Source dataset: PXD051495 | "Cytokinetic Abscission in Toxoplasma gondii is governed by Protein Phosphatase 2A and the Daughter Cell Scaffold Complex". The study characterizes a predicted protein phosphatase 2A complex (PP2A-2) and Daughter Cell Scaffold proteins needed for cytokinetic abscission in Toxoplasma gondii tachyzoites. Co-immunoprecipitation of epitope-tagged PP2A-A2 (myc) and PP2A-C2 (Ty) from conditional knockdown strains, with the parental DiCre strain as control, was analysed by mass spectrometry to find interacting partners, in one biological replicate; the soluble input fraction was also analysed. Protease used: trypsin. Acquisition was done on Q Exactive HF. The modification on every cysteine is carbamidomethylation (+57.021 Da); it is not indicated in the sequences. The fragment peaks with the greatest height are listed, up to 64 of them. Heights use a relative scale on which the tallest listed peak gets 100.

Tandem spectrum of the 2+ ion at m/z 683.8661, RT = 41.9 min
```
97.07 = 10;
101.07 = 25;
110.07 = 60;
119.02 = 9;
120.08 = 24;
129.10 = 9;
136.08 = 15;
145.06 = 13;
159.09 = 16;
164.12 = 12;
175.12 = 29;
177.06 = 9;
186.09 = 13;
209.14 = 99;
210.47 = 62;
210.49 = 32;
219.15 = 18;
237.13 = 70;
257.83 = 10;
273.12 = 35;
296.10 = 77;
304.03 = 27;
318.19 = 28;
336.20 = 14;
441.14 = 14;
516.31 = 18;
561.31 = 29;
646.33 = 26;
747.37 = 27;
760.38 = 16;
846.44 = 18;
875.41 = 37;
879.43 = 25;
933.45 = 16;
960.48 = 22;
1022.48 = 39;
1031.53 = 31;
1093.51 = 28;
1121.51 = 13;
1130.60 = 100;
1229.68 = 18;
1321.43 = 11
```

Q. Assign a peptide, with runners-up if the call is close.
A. HVVANGLDTVWR
Match probability: 0.99

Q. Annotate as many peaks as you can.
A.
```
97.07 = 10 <?>;
101.07 = 25 <?>;
110.07 = 60 <imm H>;
119.02 = 9 <?>;
120.08 = 24 <?>;
129.10 = 9 <?>;
136.08 = 15 <?>;
145.06 = 13 <?>;
159.09 = 16 <imm W>;
164.12 = 12 <?>;
175.12 = 29 <y1>;
177.06 = 9 <?>;
186.09 = 13 <int AN>;
209.14 = 99 <a2>;
210.47 = 62 <?>;
210.49 = 32 <?>;
219.15 = 18 <?>;
237.13 = 70 <b2>;
257.83 = 10 <?>;
273.12 = 35 <?>;
296.10 = 77 <?>;
304.03 = 27 <?>;
318.19 = 28 <b3-H2O>;
336.20 = 14 <b3>;
441.14 = 14 <?>;
516.31 = 18 <?>;
561.31 = 29 <y4>;
646.33 = 26 <?>;
747.37 = 27 <?>;
760.38 = 16 <?>;
846.44 = 18 <y7>;
875.41 = 37 <?>;
879.43 = 25 <?>;
933.45 = 16 <?>;
960.48 = 22 <y8>;
1022.48 = 39 <?>;
1031.53 = 31 <y9>;
1093.51 = 28 <?>;
1121.51 = 13 <?>;
1130.60 = 100 <y10>;
1229.68 = 18 <y11>;
1321.43 = 11 <?>
```
Further peaks fit a co-eluting peptide: SGQAFDEDLVER (2+), giving 145.06 is b2 | 273.12 is b3 | 516.31 is y4 | 760.38 is y6 | 875.41 is y7 | 1022.48 is y8 | 1093.51 is y9